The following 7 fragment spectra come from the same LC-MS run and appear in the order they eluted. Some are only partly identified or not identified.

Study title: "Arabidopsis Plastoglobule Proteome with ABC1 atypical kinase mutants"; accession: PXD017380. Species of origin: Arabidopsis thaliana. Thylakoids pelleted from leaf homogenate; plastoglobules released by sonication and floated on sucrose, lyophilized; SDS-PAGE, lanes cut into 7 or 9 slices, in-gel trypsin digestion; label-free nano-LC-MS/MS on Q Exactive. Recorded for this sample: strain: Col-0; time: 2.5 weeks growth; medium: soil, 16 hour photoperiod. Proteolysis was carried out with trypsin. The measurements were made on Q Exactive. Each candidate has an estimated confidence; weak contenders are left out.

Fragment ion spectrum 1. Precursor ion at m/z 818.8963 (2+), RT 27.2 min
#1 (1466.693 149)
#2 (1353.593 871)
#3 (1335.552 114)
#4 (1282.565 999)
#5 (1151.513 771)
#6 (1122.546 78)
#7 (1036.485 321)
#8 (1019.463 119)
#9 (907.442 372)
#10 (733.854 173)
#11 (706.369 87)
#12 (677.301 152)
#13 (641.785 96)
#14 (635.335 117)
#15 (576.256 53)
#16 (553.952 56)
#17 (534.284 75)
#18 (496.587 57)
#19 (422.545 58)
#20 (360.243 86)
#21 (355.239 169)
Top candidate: GILAMDESNATC(+57.02)GK(+14.02)R
How sure: 0.70
Also possible: GILAMDESNATC(+57.02)GKR(+14.02) (prob. 0.15)
Observed mass: 1635.778 Da
Fragment matches, taking the likeliest candidate: [(534.284, "y(4)"), (635.335, "y(5)"), (706.369, "y(6)"), (907.442, "y(8)"), (1036.485, "y(9)"), (1151.513, "y(10)"), (576.256, "y(10)^2+"), (1282.565, "y(11)"), (641.785, "y(11)^2+"), (1353.593, "y(12)"), (677.301, "y(12)^2+"), (1466.693, "y(13)"), (733.854, "y(13)^2+"), (355.239, "b(4)"), (1019.463, "y(9)-17"), (1335.552, "y(12)-18")]

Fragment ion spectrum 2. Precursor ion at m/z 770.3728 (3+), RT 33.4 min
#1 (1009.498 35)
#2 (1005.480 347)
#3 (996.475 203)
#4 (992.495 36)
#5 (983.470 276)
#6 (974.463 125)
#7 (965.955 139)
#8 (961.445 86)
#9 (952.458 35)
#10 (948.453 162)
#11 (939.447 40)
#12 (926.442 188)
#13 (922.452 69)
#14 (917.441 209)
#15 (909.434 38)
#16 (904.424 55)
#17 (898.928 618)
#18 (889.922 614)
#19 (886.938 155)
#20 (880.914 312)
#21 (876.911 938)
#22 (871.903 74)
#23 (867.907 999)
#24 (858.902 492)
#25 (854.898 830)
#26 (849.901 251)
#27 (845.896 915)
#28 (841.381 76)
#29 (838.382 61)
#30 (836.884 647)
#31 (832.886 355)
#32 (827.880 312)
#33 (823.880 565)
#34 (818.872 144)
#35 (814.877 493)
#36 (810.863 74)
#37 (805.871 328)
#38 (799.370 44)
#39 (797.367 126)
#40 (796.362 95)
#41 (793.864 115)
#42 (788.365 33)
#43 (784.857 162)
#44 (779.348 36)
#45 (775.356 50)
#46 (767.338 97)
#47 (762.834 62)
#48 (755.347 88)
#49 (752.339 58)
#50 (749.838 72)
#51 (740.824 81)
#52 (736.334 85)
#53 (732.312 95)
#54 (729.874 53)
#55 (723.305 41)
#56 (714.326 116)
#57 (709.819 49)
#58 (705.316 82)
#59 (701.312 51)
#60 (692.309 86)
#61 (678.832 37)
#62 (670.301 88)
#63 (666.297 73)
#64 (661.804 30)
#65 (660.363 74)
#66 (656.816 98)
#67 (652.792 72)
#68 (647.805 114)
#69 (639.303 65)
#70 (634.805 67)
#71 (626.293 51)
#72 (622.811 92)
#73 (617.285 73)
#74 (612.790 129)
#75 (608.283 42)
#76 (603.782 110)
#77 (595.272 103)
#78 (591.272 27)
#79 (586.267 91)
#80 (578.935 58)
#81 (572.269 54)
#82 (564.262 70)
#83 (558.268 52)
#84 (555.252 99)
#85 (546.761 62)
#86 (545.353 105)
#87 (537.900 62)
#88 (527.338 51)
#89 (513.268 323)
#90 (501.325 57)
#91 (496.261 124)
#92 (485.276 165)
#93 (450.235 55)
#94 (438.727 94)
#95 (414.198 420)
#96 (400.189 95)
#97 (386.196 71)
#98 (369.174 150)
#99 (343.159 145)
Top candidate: ADLNVPLDDNQTITDDTRIR, carrying an aluminium ion in place of three protons (+23.958 Da) at an undetermined site
How sure: 0.40
Also possible: anything else (prob. 0.60)
Observed mass: 2308.097 Da
Fragment matches: [(545.353, "y(4)"), (799.370, "y(6)"), (400.189, "y(6)^2+"), (678.832, "y(11)^2+"), (736.334, "y(12)^2+"), (793.864, "y(13)^2+"), (898.928, "y(15)^2+"), (948.453, "y(16)^2+"), (1005.480, "y(17)^2+"), (414.198, "b(4)"), (513.268, "b(5)"), (527.338, "y(4)-18"), (996.475, "y(8)-17"), (612.790, "y(10)-18^2+"), (670.301, "y(11)-17^2+"), (784.857, "y(13)-18^2+"), (841.381, "y(14)-18^2+"), (889.922, "y(15)-18^2+"), (939.447, "y(16)-18^2+"), (485.276, "a(5)")]

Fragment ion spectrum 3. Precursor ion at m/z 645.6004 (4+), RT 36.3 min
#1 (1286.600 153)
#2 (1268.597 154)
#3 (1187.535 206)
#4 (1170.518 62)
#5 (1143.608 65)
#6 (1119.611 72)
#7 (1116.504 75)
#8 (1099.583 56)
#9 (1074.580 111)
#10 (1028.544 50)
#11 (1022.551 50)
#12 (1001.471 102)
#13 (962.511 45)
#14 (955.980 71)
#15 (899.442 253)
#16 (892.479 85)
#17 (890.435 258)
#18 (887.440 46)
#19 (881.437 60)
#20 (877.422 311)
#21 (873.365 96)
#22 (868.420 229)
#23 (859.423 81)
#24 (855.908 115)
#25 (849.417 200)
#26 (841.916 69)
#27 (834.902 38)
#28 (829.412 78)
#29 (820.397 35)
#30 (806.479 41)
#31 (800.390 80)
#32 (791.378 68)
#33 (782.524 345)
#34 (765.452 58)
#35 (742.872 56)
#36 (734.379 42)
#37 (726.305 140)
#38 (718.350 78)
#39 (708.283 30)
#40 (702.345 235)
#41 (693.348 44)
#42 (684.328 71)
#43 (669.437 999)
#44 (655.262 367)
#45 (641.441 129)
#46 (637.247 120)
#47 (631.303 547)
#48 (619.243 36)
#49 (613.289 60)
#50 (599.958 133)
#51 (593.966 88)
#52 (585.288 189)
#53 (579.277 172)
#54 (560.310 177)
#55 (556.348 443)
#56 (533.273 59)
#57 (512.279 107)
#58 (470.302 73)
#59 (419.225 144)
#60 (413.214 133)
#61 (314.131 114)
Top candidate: AKGVSLLLPTDVVVADKFAPDANSK + an aluminium ion in place of three protons (+23.958 Da) (site open)
How sure: 0.90
Observed mass: 2578.372 Da
Fragment matches: [(419.225, "y(4)"), (655.262, "y(6)"), (726.305, "y(7)"), (873.365, "y(8)"), (1001.471, "y(9)"), (1116.504, "y(10)"), (1187.535, "y(11)"), (1286.600, "y(12)"), (693.348, "y(13)^2+"), (742.872, "y(14)^2+"), (800.390, "y(15)^2+"), (899.442, "y(17)^2+"), (599.958, "y(17)^3+"), (955.980, "y(18)^2+"), (556.348, "b(6)"), (669.437, "b(7)"), (782.524, "b(8)"), (637.247, "y(6)-18"), (708.283, "y(7)-18"), (1170.518, "y(11)-17"), (1268.597, "y(12)-18"), (684.328, "y(13)-18^2+"), (791.378, "y(15)-18^2+"), (841.916, "y(16)-18^2+"), (890.435, "y(17)-18^2+"), (641.441, "a(7)")]

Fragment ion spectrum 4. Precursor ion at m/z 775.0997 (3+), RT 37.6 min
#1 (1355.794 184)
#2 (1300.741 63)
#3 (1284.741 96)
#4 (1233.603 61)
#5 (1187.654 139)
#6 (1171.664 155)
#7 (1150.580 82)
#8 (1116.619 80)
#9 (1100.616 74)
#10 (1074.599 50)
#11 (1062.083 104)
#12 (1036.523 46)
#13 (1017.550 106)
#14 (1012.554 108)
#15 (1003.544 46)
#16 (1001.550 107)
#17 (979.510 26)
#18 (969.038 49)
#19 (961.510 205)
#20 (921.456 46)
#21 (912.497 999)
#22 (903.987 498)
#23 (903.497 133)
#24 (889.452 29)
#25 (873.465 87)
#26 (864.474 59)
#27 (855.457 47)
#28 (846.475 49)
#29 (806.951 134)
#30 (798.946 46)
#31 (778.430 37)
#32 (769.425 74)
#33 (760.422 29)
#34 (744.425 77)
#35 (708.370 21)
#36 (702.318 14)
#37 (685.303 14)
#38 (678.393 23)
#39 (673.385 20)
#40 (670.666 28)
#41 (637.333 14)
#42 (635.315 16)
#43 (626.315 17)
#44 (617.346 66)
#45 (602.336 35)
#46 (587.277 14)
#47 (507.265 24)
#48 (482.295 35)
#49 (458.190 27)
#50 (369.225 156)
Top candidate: TVVSIPNGP(+15.99)SALAVKEAAWGLAR
How sure: 0.65
Also possible: TVVSIP(+15.99)NGPSALAVKEAAWGLAR (prob. 0.10); anything else (prob. 0.25)
Observed mass: 2322.277 Da
Fragment matches, taking the likeliest candidate: [(602.336, "y(5)"), (673.385, "y(6)"), (744.425, "y(7)"), (873.465, "y(8)"), (1001.550, "y(9)"), (1100.616, "y(10)"), (1171.664, "y(11)"), (1284.741, "y(12)"), (1355.794, "y(13)"), (678.393, "y(13)^2+"), (778.430, "y(15)^2+"), (806.951, "y(16)^2+"), (912.497, "y(18)^2+"), (969.038, "y(19)^2+"), (1012.554, "y(20)^2+"), (1062.083, "y(21)^2+"), (855.457, "y(8)-18"), (903.497, "y(18)-18^2+"), (903.987, "y(18)-17^2+"), (1003.544, "y(20)-18^2+"), (482.295, "b(5)-18"), (769.425, "p-17^3+")]

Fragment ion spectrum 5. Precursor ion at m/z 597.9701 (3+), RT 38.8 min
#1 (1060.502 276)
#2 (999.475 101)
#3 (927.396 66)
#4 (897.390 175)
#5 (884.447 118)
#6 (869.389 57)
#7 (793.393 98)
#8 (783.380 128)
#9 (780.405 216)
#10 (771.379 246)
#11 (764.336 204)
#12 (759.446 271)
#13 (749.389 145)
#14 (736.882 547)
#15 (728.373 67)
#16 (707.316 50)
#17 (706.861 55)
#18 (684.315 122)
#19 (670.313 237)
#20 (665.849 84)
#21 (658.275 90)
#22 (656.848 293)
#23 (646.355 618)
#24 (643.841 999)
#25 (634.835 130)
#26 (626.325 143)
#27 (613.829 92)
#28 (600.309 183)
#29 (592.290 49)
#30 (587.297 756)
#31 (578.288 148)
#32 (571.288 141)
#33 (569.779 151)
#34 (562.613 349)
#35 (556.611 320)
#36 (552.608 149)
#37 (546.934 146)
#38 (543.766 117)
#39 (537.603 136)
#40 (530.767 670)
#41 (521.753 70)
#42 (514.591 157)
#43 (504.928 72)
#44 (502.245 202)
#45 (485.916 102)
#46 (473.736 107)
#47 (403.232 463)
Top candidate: GSSWLLTTYLDKDLR plus an aluminium ion in place of three protons (+23.958 Da), site not determined
How sure: 0.40
Also possible: anything else (prob. 0.60)
Observed mass: 1790.888 Da
Fragment matches: [(403.232, "y(3)"), (670.313, "y(5)"), (783.380, "y(6)"), (473.736, "y(7)^2+"), (626.325, "b(6)-18"), (592.290, "p-17^3+")]

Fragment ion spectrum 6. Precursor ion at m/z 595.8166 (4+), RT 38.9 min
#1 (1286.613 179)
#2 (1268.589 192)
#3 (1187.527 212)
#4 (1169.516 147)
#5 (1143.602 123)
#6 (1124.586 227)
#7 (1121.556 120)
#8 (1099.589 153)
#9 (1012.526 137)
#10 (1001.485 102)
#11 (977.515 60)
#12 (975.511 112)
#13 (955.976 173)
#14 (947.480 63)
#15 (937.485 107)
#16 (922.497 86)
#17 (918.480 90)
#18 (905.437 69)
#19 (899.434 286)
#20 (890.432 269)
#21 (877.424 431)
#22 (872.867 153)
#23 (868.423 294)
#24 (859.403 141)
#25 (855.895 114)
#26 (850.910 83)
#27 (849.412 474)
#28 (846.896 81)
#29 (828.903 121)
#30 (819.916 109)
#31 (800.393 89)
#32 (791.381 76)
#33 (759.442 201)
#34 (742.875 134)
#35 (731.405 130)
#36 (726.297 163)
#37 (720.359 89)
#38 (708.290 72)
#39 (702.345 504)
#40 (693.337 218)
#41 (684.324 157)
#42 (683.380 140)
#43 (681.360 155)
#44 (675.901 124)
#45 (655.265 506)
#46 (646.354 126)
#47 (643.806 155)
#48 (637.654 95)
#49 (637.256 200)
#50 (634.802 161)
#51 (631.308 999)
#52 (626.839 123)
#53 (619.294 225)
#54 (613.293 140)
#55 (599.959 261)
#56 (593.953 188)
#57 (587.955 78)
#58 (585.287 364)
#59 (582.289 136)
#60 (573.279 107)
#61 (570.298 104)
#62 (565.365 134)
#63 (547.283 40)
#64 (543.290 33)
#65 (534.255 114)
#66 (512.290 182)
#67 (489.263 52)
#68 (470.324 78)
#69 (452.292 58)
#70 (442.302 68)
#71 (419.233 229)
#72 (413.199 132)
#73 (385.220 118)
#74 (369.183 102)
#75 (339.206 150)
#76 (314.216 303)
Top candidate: GVSLLLPTDVVVADKFAPDANSK with an aluminium ion in place of three protons (+23.958 Da); the site is not settled
How sure: 0.90
Observed mass: 2379.237 Da
Fragment matches: [(419.233, "y(4)"), (534.255, "y(5)"), (631.308, "y(6)"), (702.345, "y(7)"), (849.412, "y(8)"), (977.515, "y(9)"), (489.263, "y(9)^2+"), (1187.527, "y(11)"), (1286.613, "y(12)"), (643.806, "y(12)^2+"), (693.337, "y(13)^2+"), (742.875, "y(14)^2+"), (800.393, "y(15)^2+"), (850.910, "y(16)^2+"), (899.434, "y(17)^2+"), (599.959, "y(17)^3+"), (955.976, "y(18)^2+"), (637.654, "y(18)^3+"), (1012.526, "y(19)^2+"), (613.293, "y(6)-18"), (684.324, "y(7)-18"), (1169.516, "y(11)-18"), (1268.589, "y(12)-18"), (634.802, "y(12)-18^2+"), (791.381, "y(15)-18^2+"), (890.432, "y(17)-18^2+"), (947.480, "y(18)-17^2+"), (339.206, "b(4)-18"), (452.292, "b(5)-18"), (565.365, "b(6)-18")]

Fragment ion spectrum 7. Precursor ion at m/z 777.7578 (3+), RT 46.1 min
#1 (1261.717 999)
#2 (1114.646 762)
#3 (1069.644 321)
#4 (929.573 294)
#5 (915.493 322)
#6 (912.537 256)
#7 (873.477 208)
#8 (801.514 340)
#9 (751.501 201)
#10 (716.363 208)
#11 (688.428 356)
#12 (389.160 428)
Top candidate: SSVDLPESVGVFGQQIS(+27.99)LSLLK
How sure: 0.20
Also possible: SSVDLPESVGVFGQQISLS(+27.99)LLK (prob. 0.20); anything else (prob. 0.60)
Observed mass: 2330.252 Da
Fragment matches, taking the likeliest candidate: [(688.428, "y(6)"), (801.514, "y(7)"), (929.573, "y(8)"), (1114.646, "y(10)"), (1261.717, "y(11)"), (915.493, "y(17)^2+"), (389.160, "b(4)"), (912.537, "y(8)-17")]